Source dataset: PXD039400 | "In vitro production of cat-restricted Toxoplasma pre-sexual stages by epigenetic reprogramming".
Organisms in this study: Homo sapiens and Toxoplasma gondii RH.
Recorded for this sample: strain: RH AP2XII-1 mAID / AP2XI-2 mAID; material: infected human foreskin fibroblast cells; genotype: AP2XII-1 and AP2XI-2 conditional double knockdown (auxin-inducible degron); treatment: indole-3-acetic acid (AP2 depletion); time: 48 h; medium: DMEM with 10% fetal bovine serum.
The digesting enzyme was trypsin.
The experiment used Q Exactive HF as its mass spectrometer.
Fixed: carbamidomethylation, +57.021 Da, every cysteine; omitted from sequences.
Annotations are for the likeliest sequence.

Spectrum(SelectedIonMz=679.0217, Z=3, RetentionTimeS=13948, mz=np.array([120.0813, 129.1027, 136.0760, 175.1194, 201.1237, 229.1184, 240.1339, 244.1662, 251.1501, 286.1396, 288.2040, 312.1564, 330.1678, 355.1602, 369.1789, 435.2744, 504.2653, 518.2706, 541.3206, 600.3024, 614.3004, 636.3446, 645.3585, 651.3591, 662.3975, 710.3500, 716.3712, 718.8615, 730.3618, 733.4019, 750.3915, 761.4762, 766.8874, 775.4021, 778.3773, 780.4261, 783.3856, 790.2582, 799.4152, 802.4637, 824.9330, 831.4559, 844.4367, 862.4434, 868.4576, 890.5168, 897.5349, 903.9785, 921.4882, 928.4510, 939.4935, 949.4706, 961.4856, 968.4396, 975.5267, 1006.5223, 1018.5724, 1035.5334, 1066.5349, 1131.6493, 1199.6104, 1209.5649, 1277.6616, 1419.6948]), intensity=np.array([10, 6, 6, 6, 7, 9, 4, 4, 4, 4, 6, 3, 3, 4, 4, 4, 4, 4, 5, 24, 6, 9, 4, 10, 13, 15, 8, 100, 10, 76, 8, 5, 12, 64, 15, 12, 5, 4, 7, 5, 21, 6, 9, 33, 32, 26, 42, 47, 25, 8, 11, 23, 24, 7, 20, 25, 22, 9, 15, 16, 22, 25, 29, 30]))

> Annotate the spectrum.
y1 +R (175.12); y8 (1066.53); y11^2 +PLC (718.86); y12^2 +L (775.40); y13^2 +V (824.93); y14^2 +S (868.46); y15^2 +A (903.98); y16^2 +D (961.49); b2 +LD (229.12); y5-NH3 (645.36); y9-NH3 (1209.56); y11-NH3 (1419.69); y11-NH3^2 (710.35); y12-NH3^2 (766.89); b4-H2O (369.18); a2 (201.12); immonium F (120.08)

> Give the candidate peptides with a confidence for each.
#1 LDASVLPLCQFESFRPR (confidence 99%)

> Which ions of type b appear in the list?
b2.

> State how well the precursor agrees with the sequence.
Theoretical m/z 679.0192; mass error +3.7 ppm.

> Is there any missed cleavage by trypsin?
Missed cleavages: none.

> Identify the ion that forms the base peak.
The peak at m/z 718.8615 is y11^2: the last 11 residues (PLCQFESFRPR), charge 2+.